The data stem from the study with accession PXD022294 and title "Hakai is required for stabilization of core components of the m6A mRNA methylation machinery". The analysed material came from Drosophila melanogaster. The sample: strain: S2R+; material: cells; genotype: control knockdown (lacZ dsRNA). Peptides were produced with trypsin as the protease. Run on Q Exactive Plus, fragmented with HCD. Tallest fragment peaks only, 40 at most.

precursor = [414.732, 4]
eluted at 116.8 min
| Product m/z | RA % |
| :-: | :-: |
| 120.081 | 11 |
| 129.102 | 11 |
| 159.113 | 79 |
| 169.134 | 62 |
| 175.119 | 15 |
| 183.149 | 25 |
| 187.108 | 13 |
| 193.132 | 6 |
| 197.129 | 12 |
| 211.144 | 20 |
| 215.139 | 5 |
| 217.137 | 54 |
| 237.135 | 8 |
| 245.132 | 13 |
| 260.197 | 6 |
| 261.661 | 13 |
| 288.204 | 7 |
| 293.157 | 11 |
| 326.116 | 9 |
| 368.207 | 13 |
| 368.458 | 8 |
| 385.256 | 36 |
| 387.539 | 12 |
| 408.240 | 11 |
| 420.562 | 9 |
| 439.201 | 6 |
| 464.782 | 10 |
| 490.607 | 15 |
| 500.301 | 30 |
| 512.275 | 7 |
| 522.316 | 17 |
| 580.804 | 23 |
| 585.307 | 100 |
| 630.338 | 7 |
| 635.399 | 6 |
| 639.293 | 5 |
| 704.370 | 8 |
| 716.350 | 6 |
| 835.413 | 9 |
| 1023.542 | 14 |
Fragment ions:
  159.113 a2
  175.119 y1
  187.108 b2
  193.132 y3^2
  261.661 y4^2
  288.204 y2
  368.207 y13^4
  368.458 y13^4 isotope
  385.256 y3
  387.539 y10^3
  420.562 y11^3
  490.607 y13^3
  512.275 y9^2
  522.316 y4
  580.804 y10^2
  630.338 y11^2
  635.399 y5
  1023.542 y9
Sequence: SVPIVHGAEMIHPLR, very high, 99%
Modifications: none
Formula: C74H122N22O19S
Calculated mass: 1654.8977 Da
Matched intensity: 41%
Bonds covered: 9 of 14
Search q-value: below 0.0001
Neutral mass: 1654.899 Da